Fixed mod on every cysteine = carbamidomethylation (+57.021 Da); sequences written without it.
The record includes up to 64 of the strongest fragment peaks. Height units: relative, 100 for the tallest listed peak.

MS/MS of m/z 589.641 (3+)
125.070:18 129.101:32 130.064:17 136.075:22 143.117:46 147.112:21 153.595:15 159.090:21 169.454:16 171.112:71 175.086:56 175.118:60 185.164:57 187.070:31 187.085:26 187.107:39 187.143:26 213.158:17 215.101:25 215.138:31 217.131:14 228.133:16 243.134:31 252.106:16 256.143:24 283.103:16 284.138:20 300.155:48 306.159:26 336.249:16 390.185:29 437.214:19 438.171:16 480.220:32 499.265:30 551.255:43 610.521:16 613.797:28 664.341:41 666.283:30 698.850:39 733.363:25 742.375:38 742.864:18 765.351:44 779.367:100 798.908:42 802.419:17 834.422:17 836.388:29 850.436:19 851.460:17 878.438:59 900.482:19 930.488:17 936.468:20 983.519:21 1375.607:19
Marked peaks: 175.12 (y1), 499.27 (y8++), 613.80 (y11++), 698.85 (y13++), 742.38 (y14++), 798.91 (y15++), 834.42 (y16++), 171.11 (b2), 851.46 (y7-NH3), 733.36 (y14-H2O++), 143.12 (a2), 228.13 (internal GLG), 136.08 (imm Y)
Match: VALSGLGGDELFGGYRR [very likely, 90%]
Mods: none; Elemental formula: C78H123N23O24; Share of listed intensity explained: 26%; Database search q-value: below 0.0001; Source protein: asparagine synthase (glutamine-hydrolyzing) (NITMOv2_3397, A0A0K2GG08); Order taken from the database: G5-L6, G7-D9, E10-R16

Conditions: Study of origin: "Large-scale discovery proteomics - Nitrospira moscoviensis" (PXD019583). Species of origin: Nitrospira moscoviensis. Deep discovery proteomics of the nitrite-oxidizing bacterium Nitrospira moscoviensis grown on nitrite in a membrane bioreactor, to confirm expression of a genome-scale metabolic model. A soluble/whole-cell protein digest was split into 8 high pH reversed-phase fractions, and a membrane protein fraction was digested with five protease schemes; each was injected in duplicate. Experimental condition: run type: fraction series; strain: M-1; genome: NZ_CP011801.1; material: cells; medium: NOB mineral salts medium with nitrite; setting: membrane bioreactor, steady state; extract: soluble protein fraction, high pH reversed-phase fractionated; fraction: high pH fraction 8. The proteins were cleaved with trypsin. The mass spectrometer used for acquisition was Q Exactive.